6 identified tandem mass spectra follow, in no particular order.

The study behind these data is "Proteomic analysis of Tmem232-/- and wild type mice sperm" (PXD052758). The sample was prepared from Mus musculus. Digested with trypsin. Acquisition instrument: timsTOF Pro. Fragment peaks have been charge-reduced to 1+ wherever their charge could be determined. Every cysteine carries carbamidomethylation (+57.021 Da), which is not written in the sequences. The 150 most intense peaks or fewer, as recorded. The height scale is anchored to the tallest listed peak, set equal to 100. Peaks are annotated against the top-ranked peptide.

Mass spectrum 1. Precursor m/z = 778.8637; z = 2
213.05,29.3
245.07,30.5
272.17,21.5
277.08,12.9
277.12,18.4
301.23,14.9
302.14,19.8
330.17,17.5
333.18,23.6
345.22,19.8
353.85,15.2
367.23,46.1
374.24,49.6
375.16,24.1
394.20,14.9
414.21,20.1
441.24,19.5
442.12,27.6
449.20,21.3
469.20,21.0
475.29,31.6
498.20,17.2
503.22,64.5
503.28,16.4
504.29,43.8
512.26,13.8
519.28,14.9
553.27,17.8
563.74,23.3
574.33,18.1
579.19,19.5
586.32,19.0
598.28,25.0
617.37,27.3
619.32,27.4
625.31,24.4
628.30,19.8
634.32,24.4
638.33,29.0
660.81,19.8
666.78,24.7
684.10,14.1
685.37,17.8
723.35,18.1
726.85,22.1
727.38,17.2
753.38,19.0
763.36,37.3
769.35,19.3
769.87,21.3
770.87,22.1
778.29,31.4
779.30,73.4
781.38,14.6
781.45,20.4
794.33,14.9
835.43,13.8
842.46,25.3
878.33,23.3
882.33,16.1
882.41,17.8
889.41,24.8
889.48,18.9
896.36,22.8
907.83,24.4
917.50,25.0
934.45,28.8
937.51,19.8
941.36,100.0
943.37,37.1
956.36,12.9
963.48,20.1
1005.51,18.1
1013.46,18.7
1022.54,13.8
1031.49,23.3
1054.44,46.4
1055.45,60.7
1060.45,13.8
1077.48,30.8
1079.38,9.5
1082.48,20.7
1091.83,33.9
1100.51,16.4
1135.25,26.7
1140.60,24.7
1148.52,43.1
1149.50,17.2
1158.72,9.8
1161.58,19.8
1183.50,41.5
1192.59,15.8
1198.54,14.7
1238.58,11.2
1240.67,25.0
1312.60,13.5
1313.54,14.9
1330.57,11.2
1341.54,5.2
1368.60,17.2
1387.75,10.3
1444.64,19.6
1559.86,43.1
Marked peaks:
m/z 941.36: y7
m/z 374.24: b3
m/z 1054.44: y8
m/z 1183.50: y9
m/z 475.29: a4
m/z 272.17: y2
m/z 769.87: precursor-18^2+
m/z 503.28: b4
m/z 1313.54: y10-17
m/z 1330.57: y10
Sequences that fit:
1. LIFELYCDACPR | high
Chemical formula: C69H105N17O20S2
Precursor mass error: -2.2 ppm
Species: Mus musculus

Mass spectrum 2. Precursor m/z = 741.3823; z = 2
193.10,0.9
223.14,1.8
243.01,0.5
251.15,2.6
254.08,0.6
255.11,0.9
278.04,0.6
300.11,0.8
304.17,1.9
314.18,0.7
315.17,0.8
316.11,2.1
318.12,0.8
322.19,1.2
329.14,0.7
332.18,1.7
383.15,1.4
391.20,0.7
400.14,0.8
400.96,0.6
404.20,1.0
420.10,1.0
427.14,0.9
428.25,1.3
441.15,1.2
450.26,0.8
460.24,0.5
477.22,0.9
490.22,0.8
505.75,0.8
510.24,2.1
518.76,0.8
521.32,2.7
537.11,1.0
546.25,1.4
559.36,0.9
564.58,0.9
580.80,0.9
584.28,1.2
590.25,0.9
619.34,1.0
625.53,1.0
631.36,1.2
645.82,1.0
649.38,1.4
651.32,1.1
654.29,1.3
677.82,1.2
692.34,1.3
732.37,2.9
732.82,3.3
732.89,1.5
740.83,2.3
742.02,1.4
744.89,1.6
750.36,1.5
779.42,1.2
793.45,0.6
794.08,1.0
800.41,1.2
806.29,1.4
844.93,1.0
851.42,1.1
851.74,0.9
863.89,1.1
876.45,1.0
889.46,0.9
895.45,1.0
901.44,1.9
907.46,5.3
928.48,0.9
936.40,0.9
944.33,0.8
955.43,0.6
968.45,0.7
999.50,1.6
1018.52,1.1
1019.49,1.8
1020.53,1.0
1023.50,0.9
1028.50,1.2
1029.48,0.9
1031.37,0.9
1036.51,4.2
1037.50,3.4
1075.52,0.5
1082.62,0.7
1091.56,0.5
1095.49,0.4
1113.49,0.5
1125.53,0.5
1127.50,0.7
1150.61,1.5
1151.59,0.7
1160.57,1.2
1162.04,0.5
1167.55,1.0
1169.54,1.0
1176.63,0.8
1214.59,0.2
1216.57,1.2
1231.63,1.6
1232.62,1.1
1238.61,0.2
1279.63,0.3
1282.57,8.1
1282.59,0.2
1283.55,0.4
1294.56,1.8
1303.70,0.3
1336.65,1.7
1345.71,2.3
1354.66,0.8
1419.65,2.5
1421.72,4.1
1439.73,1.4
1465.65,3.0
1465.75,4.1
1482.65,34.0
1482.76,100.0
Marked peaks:
m/z 1037.50: b8
m/z 732.37: b6-18
m/z 251.15: b2
m/z 510.24: b8-18^2+
m/z 304.17: b3-18
m/z 1019.49: b8-18
m/z 1231.63: y10
m/z 750.36: b6
m/z 732.89: precursor-17^2+
m/z 428.25: y4-17
m/z 631.36: y5
m/z 322.19: b3
m/z 1160.57: y9
m/z 851.42: b7
m/z 1232.62: y10 M+1
m/z 895.45: y7
m/z 580.80: y9^2+
m/z 315.17: y3-17
m/z 1214.59: y10-17
Sequences that fit:
1. HLAHQYTWIQGK | high
Chemical formula: C69H100N20O17
Precursor mass error: -5.0 ppm
Species: Mus musculus

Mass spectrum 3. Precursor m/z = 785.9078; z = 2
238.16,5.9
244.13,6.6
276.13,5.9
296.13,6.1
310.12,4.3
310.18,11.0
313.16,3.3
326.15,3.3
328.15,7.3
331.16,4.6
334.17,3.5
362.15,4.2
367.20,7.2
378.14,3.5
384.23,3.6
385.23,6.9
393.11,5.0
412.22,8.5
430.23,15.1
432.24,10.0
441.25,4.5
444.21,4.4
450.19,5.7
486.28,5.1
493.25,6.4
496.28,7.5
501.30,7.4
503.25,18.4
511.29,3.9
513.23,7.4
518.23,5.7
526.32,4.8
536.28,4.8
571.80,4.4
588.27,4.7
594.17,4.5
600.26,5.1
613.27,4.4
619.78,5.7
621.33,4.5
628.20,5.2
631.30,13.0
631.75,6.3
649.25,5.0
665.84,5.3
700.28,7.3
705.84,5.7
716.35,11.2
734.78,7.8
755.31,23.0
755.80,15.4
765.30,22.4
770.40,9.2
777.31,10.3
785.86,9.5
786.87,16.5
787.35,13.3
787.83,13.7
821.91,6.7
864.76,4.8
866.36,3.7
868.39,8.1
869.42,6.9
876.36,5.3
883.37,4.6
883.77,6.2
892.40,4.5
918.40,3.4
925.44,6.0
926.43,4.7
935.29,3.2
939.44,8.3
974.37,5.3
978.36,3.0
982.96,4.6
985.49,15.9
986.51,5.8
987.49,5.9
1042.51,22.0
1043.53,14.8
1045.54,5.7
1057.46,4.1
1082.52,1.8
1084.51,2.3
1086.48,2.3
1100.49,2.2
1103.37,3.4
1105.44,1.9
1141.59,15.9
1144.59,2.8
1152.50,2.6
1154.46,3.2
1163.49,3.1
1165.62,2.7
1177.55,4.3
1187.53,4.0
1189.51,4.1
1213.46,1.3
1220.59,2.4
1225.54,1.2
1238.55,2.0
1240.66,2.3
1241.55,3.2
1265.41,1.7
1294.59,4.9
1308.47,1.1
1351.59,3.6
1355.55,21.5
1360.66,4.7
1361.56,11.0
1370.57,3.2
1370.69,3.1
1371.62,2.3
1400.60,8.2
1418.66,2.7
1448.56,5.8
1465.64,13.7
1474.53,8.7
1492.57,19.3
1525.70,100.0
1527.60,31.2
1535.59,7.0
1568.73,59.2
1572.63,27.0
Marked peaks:
m/z 1042.51: y12
m/z 503.25: y5
m/z 1141.59: y13
m/z 985.49: y11
m/z 430.23: b5
m/z 631.30: y7
m/z 770.40: b9
m/z 412.22: b5-18
m/z 244.13: b3
m/z 493.25: y11^2+
m/z 331.16: b4
m/z 511.29: b6-18
m/z 313.16: b4-18
m/z 1240.66: y14
Sequences that fit:
1. GVSSVVGPSAVGASPGDK | high
Chemical formula: C66H111N19O25
Precursor mass error: +0.8 ppm
Species: Mus musculus

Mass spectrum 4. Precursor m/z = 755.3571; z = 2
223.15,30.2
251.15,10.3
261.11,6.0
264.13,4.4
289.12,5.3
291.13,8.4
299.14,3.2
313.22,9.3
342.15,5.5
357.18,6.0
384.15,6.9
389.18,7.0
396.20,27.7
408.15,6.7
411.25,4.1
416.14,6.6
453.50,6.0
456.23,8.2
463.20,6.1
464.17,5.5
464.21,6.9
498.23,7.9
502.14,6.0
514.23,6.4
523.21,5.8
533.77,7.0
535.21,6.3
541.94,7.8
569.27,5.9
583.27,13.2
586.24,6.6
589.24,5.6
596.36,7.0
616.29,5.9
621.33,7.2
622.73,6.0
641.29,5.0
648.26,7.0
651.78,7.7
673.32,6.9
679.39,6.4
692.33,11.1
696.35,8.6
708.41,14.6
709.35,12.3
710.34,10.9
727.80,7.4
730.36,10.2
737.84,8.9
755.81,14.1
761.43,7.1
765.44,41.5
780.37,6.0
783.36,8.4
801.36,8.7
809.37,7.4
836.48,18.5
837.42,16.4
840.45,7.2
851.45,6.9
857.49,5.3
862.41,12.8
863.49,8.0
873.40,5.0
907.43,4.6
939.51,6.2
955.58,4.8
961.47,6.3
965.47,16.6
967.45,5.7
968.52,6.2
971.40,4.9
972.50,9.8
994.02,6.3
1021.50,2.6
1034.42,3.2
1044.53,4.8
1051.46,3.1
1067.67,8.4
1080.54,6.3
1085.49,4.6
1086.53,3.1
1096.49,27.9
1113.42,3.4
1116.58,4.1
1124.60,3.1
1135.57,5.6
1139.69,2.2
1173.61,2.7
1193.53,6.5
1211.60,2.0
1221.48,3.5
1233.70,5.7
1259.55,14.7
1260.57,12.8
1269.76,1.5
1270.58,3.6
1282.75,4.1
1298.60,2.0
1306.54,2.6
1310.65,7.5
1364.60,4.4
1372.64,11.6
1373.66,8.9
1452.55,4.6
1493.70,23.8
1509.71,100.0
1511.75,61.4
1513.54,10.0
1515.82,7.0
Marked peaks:
m/z 1509.71: precursor
m/z 223.15: a2
m/z 1096.49: y8
m/z 396.20: b3-18
m/z 965.47: y7
m/z 837.42: y6
m/z 1259.55: y9
m/z 709.35: y5
m/z 1372.64: y10
m/z 692.33: y5-17
m/z 251.15: b2
m/z 801.36: b6
m/z 783.36: b6-18
m/z 673.32: b5
Sequences that fit:
1. HLYMQQFLCNR | very high
Chemical formula: C66H100N20O17S2
Precursor mass error: -1.3 ppm
Species: Mus musculus

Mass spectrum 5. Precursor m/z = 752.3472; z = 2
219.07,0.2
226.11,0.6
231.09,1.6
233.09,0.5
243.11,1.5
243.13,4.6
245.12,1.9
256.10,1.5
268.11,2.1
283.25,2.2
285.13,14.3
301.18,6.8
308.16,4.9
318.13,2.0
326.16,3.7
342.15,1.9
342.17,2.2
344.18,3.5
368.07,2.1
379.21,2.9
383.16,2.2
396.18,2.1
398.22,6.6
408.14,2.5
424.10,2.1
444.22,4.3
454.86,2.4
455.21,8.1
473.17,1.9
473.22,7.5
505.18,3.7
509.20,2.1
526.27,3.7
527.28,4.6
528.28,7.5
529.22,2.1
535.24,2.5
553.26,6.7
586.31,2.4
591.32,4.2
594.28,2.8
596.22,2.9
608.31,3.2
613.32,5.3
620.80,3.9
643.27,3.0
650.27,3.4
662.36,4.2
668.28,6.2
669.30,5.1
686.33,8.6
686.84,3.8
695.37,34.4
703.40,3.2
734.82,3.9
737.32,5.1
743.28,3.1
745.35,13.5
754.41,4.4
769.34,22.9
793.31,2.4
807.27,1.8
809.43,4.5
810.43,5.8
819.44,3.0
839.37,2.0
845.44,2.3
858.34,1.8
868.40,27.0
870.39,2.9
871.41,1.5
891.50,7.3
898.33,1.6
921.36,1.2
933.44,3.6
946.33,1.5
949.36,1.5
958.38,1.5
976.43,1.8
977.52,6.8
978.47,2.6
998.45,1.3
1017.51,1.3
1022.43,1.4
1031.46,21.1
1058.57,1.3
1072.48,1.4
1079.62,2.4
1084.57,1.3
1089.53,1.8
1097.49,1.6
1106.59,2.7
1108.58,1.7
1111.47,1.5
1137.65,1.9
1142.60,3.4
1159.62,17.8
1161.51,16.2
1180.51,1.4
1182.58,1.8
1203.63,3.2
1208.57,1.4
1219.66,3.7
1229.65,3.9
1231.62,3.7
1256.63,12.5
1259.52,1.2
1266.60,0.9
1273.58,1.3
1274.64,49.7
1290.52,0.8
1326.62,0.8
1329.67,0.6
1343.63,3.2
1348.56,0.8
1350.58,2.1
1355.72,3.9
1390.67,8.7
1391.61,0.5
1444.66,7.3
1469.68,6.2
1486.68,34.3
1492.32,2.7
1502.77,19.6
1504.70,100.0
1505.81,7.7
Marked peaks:
m/z 868.40: y7
m/z 769.34: y6
m/z 1031.46: y8
m/z 455.21: b4-18
m/z 473.22: b4
m/z 553.26: y4
m/z 668.28: y5
m/z 933.44: b8-18
m/z 344.18: b3
m/z 650.27: y5-18
m/z 535.24: y4-18
m/z 231.09: b2
m/z 1273.58: y10
Sequences that fit:
1. ETLEYVTDEYNK | very high
Chemical formula: C66H98N14O26
Precursor mass error: +1.4 ppm
Species: Mus musculus

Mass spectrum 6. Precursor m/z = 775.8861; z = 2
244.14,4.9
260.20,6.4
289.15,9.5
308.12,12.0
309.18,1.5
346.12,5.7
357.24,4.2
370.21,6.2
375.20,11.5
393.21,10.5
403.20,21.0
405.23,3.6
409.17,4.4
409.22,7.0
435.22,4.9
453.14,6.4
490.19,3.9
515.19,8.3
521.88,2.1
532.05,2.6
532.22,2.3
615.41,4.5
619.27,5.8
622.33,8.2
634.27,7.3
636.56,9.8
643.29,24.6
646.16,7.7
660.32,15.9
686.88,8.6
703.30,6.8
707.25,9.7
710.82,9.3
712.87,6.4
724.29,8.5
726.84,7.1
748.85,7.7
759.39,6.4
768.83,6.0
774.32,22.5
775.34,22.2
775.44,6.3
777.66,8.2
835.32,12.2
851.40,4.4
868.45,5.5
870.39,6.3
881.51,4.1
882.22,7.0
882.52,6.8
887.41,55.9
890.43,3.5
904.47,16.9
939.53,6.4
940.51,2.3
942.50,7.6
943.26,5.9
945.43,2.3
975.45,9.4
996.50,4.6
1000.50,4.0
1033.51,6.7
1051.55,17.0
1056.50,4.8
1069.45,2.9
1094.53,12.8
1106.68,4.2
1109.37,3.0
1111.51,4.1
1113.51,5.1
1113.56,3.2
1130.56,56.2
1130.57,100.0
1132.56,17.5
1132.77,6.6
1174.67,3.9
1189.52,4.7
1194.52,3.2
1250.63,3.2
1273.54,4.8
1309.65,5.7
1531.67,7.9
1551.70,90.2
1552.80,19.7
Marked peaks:
m/z 1130.57: y9
m/z 403.20: b4-18
m/z 904.47: y7
m/z 308.12: b3
m/z 622.33: y10^2+
m/z 1033.51: y8
m/z 357.24: y3
m/z 1194.52: b10
Sequences that fit:
1. GYSIPECQKMLPK | high
Chemical formula: C68H111N17O20S2
Precursor mass error: -3.6 ppm
Species: Mus musculus